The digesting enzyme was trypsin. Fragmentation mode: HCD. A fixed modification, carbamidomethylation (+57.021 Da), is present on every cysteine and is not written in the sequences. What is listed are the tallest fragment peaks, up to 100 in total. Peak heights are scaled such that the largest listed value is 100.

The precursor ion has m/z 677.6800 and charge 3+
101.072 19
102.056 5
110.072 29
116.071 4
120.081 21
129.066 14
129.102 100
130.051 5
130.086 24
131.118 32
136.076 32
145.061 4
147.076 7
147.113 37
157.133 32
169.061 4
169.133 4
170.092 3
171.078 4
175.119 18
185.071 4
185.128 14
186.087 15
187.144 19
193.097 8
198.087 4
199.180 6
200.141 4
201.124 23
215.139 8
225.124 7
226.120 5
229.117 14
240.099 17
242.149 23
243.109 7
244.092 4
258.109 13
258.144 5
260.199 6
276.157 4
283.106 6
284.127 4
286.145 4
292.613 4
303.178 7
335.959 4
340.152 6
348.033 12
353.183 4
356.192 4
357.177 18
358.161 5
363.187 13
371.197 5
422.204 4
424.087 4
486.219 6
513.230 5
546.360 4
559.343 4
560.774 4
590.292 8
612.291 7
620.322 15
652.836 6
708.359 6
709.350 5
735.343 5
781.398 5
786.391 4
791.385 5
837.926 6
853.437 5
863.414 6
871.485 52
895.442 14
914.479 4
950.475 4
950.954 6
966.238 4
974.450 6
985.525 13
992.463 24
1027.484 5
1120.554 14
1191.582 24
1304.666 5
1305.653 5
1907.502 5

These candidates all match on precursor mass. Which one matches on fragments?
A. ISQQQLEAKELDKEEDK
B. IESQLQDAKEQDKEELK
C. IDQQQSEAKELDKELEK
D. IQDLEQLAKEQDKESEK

Answer D: IQDLEQLAKEQDKESEK. Matched b and y ions per candidate: 2 for A, 2 for B, 5 for C and 17 for D.

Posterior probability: 99%
Fragment assignments: Q immonium (101.072) | E immonium (102.056) | y1-H2O+ (129.102) | y1-NH3+ (130.086) | y1+ (147.113) | b2-NH3+ (225.124) | b2+ (242.149) | y2-H2O+ (258.144) | y2+ (276.157) | b3-NH3+ (340.152) | b3+ (357.177) | DLE internal (358.161) | y3+ (363.187) | QDLE internal (486.219) | y9++ (560.774) | y5+ (620.322) | y11++ (652.836) | y12-NH3++ (708.359) | b6-H2O+ (709.350) | y6+ (735.343) | y13++ (781.398) | y14++ (837.926) | y7+ (863.414) | y15++ (895.442) | y16-H2O++ (950.475) | y16-NH3++ (950.954) | y8-H2O+ (974.450) | y8+ (992.463) | y9+ (1120.554) | y10+ (1191.582) | y11+ (1304.666)